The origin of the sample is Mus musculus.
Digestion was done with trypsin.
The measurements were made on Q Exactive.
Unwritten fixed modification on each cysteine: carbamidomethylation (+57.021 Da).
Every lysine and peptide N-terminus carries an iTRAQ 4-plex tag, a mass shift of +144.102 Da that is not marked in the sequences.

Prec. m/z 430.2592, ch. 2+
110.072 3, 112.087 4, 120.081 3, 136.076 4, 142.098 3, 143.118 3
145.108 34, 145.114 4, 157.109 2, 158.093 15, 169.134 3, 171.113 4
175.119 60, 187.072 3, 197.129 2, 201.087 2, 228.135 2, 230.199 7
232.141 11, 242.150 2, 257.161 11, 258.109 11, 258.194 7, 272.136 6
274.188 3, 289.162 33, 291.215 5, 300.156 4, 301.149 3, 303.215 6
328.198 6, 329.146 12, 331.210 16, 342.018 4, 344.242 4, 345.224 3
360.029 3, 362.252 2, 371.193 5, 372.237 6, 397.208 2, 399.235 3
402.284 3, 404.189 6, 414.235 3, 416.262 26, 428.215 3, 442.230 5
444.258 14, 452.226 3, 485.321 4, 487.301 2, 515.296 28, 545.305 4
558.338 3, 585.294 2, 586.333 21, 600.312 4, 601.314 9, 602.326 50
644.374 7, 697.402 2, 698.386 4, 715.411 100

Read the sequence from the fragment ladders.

The precursor sits at m/z 430.2592 with charge 2+, so the neutral mass is 858.504 Da.

y-ion series, C-terminus onward, starting at 19.018 (water plus a proton):
y1 175.119: +156.101 = R
y2 274.188: +99.069 = V
y3 345.224: +71.036 = A
y4 416.262: +71.038 = A
y5 545.305: +129.043 = E
y6 602.326: +57.021 = G
From the last y ion up to MH+: 257.19 = L/I with the terminal +144.10

b-ion series, N-terminus onward, starting at 1.007 (a proton):
b1 258.194: +257.187 = L/I with the terminal +144.10
b 444.258: +186.064 = a gap that fits W, or A + D, or E + G (order open)
b 515.296: +71.038 = A
b 586.333: +71.037 = A
Going from the last b ion to the whole peptide (MH+ minus water): 255.17 = a gap that fits R + V (order open)

The matching sequence is LGEAAVR, which has a calculated mass of 858.505 Da. The masses do not tell L from I, so that choice is not read from the ladders.

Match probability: 0.99
Interpreted peaks: 112.09 R-NH3 immonium, 143.12 internal-AV-CO, 145.11 tag ion, 157.11 y1-H2O+, 158.09 y1-NH3+, 171.11 internal-AV, 175.12 y1+, 187.07 internal-GE, 201.09 internal-EA, 230.20 a1+, 242.15 internal-AAV, 257.16 y2-NH3+, 258.11 internal-GEA, 258.19 b1+, 274.19 y2+, 328.20 y3-NH3+, 329.15 internal-GEAA, 345.22 y3+, 371.19 internal-EAAV, 399.24 y4-NH3+, 416.26 y4+, 444.26 b3+, 487.30 a4+, 515.30 b4+, 545.31 y5+, 558.34 a5+, 585.29 y6-NH3+, 586.33 b5+, 602.33 y6+